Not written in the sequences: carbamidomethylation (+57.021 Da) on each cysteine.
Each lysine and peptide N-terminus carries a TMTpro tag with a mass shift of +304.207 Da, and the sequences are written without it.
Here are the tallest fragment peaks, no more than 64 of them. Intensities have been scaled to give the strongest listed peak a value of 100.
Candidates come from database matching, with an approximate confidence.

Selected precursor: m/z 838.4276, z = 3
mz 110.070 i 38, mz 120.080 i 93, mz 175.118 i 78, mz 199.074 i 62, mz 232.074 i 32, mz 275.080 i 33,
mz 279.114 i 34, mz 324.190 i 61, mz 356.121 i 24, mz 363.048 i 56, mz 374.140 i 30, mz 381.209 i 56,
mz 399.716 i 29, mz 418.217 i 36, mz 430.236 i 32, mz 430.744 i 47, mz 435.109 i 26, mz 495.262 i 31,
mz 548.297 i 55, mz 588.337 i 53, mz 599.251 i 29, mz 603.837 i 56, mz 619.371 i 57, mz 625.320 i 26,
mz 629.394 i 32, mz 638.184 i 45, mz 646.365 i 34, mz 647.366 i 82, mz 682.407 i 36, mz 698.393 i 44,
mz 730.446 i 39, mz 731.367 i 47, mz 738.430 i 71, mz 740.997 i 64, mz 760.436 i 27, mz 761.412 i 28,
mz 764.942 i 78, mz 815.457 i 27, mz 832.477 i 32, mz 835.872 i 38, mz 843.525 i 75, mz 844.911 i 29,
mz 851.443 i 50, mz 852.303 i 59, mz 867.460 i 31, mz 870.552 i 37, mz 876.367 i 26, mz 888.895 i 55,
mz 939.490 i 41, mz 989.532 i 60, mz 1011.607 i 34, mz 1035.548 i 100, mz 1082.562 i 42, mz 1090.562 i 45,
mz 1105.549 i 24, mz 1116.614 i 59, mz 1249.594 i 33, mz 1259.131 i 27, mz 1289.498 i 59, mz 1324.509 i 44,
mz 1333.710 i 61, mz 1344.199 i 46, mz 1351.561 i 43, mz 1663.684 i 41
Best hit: ENVNVEEMFNCITELVLR
Confidence: secure, 99%
Monoisotopic mass: 2512.2626 Da
Mass error: -0.7 ppm
Matched intensity: 20%
Backbone bonds with an ion: 8 of 17
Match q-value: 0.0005
Stretches of unproven order: E1-N2, V5-M8, F9-C11, E14-L17
Fragment assignments: 120.080 imm(F); 175.118 y1; 548.297 b2; 619.371 a3; 629.394 y5; 647.366 b3; 730.446 y6; 761.412 b4; 843.525 y7; 1249.594 b8

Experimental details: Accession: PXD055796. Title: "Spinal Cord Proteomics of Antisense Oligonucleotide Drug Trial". Sampled organism(s): Homo sapiens. Experimental condition: run type: fraction series; material: spinal cord tissue; extract: high-pH reversed-phase peptide fraction; fraction: 06. Peptides were generated by digestion with trypsin. Which instrument and fragmentation? Orbitrap Astral and HCD.